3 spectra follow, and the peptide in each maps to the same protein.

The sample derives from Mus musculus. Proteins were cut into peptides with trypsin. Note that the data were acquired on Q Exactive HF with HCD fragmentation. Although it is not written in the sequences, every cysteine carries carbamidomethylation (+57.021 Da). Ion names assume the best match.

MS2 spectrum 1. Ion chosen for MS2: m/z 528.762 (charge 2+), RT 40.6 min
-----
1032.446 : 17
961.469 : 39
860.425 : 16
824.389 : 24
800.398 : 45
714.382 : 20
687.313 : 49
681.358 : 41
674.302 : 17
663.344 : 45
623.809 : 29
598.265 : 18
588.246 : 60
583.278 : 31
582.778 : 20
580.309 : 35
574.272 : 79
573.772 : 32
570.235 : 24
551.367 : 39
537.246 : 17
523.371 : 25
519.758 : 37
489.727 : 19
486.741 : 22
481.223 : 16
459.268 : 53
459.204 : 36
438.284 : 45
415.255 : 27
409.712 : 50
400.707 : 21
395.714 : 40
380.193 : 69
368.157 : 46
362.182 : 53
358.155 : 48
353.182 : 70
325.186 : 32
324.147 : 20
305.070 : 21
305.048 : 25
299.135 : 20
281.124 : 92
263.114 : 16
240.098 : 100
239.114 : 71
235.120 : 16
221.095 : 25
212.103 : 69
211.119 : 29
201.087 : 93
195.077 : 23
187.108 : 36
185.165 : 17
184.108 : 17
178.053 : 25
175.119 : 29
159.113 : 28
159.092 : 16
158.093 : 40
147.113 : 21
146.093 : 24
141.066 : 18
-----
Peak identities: 221.095 -> y(2), 358.155 -> y(3), 459.204 -> y(4), 588.246 -> y(5), 687.313 -> y(6), 800.398 -> y(7), 400.707 -> y(7)^2, 570.235 -> y(5)-H2O, 239.114 -> b(2)-H2O, 240.098 -> b(2)-NH3, 353.182 -> b(3)-NH3, 580.309 -> b(5)-H2O, 681.358 -> b(6)-H2O, 409.712 -> b(7)-H2O^2, 519.758 -> precursor-H2O^2, 368.157 -> internal ETH
Likeliest peptide: QQLVETHMA (99%)

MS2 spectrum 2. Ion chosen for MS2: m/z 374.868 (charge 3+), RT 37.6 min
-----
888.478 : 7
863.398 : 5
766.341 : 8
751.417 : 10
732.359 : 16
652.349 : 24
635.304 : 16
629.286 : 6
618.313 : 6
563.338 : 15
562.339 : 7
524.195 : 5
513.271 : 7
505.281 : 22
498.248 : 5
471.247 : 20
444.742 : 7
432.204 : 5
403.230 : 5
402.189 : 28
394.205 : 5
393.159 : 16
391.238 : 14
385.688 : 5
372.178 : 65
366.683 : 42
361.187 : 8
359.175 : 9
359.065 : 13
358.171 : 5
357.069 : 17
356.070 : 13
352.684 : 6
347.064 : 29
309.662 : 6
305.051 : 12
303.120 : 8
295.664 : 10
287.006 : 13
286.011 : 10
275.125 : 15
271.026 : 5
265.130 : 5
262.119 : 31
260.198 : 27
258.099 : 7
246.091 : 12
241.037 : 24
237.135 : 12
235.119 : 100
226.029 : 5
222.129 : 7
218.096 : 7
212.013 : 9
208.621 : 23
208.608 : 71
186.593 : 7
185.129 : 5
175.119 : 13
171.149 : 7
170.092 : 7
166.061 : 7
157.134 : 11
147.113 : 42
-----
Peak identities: 147.113 -> y(1), 260.198 -> y(2), 391.238 -> y(3), 505.281 -> y(4), 652.349 -> y(5), 751.417 -> y(6), 888.478 -> y(7), 444.742 -> y(7)^2, 513.271 -> y(8)^2, 235.119 -> b(2), 372.178 -> b(3), 186.593 -> b(3)^2, 471.247 -> b(4), 618.313 -> b(5), 309.662 -> b(5)^2, 732.359 -> b(6), 366.683 -> b(6)^2, 863.398 -> b(7), 432.204 -> b(7)^2, 358.171 -> b(6)-NH3^2, 218.096 -> internal NM-CO, 237.135 -> internal HV, 246.091 -> internal NM, 262.119 -> internal FN, 275.125 -> internal HH, 359.175 -> internal NML, 361.187 -> internal VFN, 393.159 -> internal FNM, 498.248 -> internal HVFN
Likeliest peptide: PHHVFNMLK (99%)

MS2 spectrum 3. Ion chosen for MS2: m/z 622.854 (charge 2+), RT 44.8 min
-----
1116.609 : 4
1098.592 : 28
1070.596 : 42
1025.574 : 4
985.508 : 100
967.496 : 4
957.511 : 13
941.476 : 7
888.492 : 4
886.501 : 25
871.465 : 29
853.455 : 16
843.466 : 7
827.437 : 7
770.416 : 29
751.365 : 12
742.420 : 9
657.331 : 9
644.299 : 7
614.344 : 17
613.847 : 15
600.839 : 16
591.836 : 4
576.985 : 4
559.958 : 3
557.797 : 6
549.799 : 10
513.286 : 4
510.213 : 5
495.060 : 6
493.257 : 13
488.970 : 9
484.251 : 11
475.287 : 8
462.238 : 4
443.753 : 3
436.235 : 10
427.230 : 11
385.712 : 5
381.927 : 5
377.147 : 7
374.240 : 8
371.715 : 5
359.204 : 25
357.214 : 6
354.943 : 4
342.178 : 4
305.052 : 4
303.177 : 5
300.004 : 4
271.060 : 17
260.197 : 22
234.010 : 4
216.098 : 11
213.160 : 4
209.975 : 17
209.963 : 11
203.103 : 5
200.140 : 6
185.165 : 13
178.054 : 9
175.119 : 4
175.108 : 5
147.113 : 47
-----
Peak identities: 147.113 -> y(1), 260.197 -> y(2), 374.240 -> y(3), 475.287 -> y(4), 886.501 -> y(9), 443.753 -> y(9)^2, 203.103 -> b(2), 359.204 -> b(3), 657.331 -> b(7), 770.416 -> b(8), 385.712 -> b(8)^2, 871.465 -> b(9), 436.235 -> b(9)^2, 985.508 -> b(10), 493.257 -> b(10)^2, 1098.592 -> b(11), 549.799 -> b(11)^2, 357.214 -> y(3)-NH3, 1025.574 -> y(10)-NH3, 342.178 -> b(3)-NH3, 853.455 -> b(9)-H2O, 427.230 -> b(9)-H2O^2, 967.496 -> b(10)-H2O, 484.251 -> b(10)-H2O^2, 175.108 -> a(2), 742.420 -> a(8), 843.466 -> a(9), 957.511 -> a(10), 1070.596 -> a(11), 613.847 -> precursor-H2O^2, 614.344 -> precursor-NH3^2, 216.098 -> internal TN
Likeliest peptide: TTRPGSGLTNIK (99%)

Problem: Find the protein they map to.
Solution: Amyloid-beta precursor protein (App, P12023).

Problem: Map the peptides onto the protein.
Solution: QQLVETHMA (451-459), PHHVFNMLK (487-495), TTRPGSGLTNIK (651-662).

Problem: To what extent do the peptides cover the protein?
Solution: The peptides cover 30 of the 770 residues, i.e. 4%.